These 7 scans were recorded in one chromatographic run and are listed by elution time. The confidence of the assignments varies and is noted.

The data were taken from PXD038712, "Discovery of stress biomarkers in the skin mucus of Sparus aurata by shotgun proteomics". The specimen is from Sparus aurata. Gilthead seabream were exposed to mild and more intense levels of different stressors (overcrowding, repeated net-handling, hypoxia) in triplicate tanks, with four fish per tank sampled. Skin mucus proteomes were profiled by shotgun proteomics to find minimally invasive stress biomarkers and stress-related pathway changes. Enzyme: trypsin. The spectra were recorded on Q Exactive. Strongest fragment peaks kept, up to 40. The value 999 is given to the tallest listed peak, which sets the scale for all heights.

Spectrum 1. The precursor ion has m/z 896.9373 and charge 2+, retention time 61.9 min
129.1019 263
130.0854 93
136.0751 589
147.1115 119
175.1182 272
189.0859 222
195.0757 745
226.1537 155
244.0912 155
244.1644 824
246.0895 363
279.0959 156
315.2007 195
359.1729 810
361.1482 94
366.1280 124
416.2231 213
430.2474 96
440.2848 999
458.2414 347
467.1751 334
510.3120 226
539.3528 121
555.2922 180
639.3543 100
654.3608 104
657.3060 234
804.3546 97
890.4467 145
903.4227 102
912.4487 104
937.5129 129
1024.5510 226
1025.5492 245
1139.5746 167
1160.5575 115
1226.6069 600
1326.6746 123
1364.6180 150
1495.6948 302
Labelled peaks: {"y1": 175.1182, "y4": 510.3120, "y5": 639.3543, "y8": 937.5129, "y9": 1024.5510, "y10": 1139.5746, "y11": 1226.6069, "b2": 189.0859, "b4": 467.1751, "int(SYD)": 366.1280, "Y immonium": 136.0751, "y9 iso1": 1025.5492}
Possible peptides:
  TSYDVSDSGQLEHVVR at M+1	0.99
Modifications: none
Molecular formula: C75H118N22O29
Theoretical neutral mass: 1790.8435 Da
Matched intensity: 30%
Order not fixed by the main ion series: T1-S2, Y3-D4, G9-L11, H13-V15

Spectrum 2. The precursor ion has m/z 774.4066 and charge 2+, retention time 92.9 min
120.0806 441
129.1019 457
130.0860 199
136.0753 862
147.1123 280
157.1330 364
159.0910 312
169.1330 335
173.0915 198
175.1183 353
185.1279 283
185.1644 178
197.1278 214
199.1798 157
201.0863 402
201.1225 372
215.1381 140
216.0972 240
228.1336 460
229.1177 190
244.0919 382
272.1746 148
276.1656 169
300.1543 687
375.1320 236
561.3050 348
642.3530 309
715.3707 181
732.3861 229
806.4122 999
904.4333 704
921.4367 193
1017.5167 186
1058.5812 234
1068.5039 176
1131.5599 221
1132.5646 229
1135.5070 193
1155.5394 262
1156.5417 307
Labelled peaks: {"y1": 175.1183, "y5": 642.3530, "y9": 1058.5812, "b2": 244.0919, "b3": 375.1320, "b8": 904.4333, "a2": 216.0972}
Possible peptides:
  NEMLTTTIPEIQR at M+2	0.45

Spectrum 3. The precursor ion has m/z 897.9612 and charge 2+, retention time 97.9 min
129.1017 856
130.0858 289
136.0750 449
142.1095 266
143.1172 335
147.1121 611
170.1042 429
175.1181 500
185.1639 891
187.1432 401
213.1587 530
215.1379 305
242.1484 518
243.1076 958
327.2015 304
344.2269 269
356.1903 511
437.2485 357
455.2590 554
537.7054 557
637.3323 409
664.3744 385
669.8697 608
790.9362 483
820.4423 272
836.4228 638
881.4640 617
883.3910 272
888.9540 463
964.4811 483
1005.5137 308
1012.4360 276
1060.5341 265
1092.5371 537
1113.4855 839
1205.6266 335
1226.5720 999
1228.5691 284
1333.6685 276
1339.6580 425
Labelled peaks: {"y1": 147.1121, "y6": 637.3323, "y8": 883.3910, "y9": 1012.4360, "y10": 1113.4855, "y11": 1226.5720, "y12": 1339.6580, "b2": 213.1587, "b3": 327.2015, "b4": 455.2590, "y1-H2O": 129.1017, "y1-NH3": 130.0858, "y3-H2O": 344.2269, "b4-H2O": 437.2485, "a2": 185.1639, "int(INQ)": 356.1903}
Possible peptides:
  VINQILTEMDGMSSKK at M+1	0.99
Modifications: none
Molecular formula: C75H132N20O26S2
Theoretical neutral mass: 1792.9063 Da
Matched intensity: 44%
Order not fixed by the main ion series: V1-I2, M9-D10, G11-K15

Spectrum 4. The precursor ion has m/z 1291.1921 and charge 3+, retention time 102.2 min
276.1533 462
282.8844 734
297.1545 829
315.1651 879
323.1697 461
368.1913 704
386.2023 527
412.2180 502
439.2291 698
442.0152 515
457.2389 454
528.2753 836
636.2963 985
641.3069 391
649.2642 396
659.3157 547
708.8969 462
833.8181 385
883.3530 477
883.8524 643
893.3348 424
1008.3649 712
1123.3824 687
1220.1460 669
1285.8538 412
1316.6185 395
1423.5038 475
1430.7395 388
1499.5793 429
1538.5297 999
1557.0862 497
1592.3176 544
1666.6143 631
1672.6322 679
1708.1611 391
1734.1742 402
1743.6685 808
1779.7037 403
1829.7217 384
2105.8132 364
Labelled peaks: {"y2": 276.1533, "y5": 649.2642, "y7": 893.3348, "y8": 1008.3649, "y9": 1123.3824, "y11": 1423.5038, "y12": 1538.5297, "y13": 1666.6143, "y13^2": 833.8181, "y14^2": 883.3530, "y24^2": 1499.5793, "y25^2": 1557.0862, "b4": 315.1651, "b5": 386.2023, "b6": 457.2389, "b7": 528.2753, "b8": 659.3157, "b13": 1316.6185, "y29-H2O^2": 1734.1742, "b4-H2O": 297.1545, "b5-H2O": 368.1913, "b6-H2O": 439.2291, "b8-H2O": 641.3069, "y14^2 iso1": 883.8524}
Possible peptides:
  AAATAAAMVDKWEGEDEDEDVKDNWDDEDEDEEK at M+1	0.98
Modifications: none
Molecular formula: C159H232N40O71S
Theoretical neutral mass: 3869.5494 Da
Matched intensity: 61%
Order not fixed by the main ion series: A1-T4, K11-E13, G14-D20, N24-W25, E28-D29, E30-E32, E33-K34

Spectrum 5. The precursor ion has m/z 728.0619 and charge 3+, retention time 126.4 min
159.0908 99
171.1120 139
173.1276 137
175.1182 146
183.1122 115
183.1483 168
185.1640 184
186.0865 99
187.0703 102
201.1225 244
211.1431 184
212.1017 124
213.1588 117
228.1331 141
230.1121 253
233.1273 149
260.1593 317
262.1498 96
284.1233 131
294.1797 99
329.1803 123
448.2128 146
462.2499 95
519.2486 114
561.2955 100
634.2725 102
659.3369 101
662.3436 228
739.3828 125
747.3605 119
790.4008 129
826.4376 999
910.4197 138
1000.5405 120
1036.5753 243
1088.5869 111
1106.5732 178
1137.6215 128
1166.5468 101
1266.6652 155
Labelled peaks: {"y2": 260.1593, "b2": 171.1120, "b8": 826.4376, "b9^2": 462.2499, "b10": 1036.5753, "b11": 1137.6215, "b12": 1266.6652, "b14-H2O^2": 739.3828, "int(QTV)": 329.1803}
Possible peptides:
  VALRGDDVPLTEQTVTQVLQ	0.90
Modifications: none
Molecular formula: C94H160N26O33
Theoretical neutral mass: 2181.1641 Da
Matched intensity: 35%
Peptide ends: one end was not made by the enzyme
Order not fixed by the main ion series: V1-A2, L3-V8, Q13-V18, L19-Q20

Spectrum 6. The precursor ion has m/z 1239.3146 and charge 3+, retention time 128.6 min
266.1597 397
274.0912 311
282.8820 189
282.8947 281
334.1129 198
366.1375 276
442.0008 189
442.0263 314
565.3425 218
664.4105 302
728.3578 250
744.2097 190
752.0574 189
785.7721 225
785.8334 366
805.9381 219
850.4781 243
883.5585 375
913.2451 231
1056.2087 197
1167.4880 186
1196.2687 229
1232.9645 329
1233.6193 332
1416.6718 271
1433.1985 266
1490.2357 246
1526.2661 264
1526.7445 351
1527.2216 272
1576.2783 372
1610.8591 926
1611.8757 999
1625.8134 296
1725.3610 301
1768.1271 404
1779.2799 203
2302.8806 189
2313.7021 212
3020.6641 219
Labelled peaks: {"y9": 883.5585, "y16": 1610.8591, "y16^2": 805.9381, "y28^2": 1490.2357, "b2": 266.1597, "b5": 565.3425, "b6": 664.4105, "b8": 850.4781, "b14^2": 728.3578, "parent-NH3^3": 1232.9645, "y16 iso1": 1611.8757}
Possible peptides:
  KHTVVVADTGDFNAIDEYKPQDATTNPSLILAAAK at M+2	0.50
  KHTVVVADTGDFN(deam)AIDEYKPQDATTNPSLILAAAK at M+1	0.05
The extra dalton could be deamidation or an isotope peak.

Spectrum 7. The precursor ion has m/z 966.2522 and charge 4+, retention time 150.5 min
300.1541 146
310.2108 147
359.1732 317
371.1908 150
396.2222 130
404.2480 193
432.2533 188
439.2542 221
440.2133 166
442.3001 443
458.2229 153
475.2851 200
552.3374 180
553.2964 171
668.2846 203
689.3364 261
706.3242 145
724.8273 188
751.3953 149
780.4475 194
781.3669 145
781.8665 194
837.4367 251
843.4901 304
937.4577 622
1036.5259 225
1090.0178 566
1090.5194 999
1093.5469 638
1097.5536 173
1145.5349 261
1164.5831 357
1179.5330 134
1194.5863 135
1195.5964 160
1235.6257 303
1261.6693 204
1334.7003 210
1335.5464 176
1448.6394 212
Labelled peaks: {"y6": 706.3242, "y10": 1179.5330, "y19^2": 1090.0178, "y20-NH3^2": 1145.5349, "b4-H2O": 371.1908, "b5-H2O": 458.2229, "y19^2 iso1": 1090.5194}
Possible peptides:
  SISTSIPVLELIDALQPNSVNFELVKTEDLSDEDK at M+3	0.50